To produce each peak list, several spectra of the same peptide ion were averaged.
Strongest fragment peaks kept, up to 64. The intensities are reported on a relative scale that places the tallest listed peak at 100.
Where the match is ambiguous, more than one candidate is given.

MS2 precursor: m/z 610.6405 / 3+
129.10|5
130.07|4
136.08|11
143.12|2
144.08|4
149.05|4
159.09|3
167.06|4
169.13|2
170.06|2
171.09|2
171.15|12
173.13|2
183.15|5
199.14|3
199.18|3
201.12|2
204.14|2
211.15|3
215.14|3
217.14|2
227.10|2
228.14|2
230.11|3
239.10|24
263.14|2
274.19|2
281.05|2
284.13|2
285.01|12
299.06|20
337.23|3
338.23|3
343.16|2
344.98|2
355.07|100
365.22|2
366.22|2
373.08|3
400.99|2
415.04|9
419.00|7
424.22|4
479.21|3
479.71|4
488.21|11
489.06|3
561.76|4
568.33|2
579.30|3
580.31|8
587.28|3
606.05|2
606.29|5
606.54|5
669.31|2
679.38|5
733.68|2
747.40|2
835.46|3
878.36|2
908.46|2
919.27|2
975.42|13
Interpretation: INDWASIY[Dioxidation]GVVGVGYGK
Est. probability: 90%
Other candidates: none
Modified residues: dioxidation on Y8; Intensity explained: 13%; Species: Escherichia coli; Residues whose order the peaks leave open: I1-N2, W4-Y8, G9-V10, G12-V13, G14-Y15, G16-K17
What each peak is: [(136.08, "immonium Y"), (580.31, "y6+"), (129.10, "y1-H2O+"), (679.38, "y7+"), (424.22, "y4+"), (159.09, "immonium W"), (835.46, "y9+"), (204.14, "y2+"), (228.14, "b2+"), (343.16, "b3+"), (669.31, "b6-H2O+")]

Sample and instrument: Species: Escherichia coli. The method of fragmentation was HCD.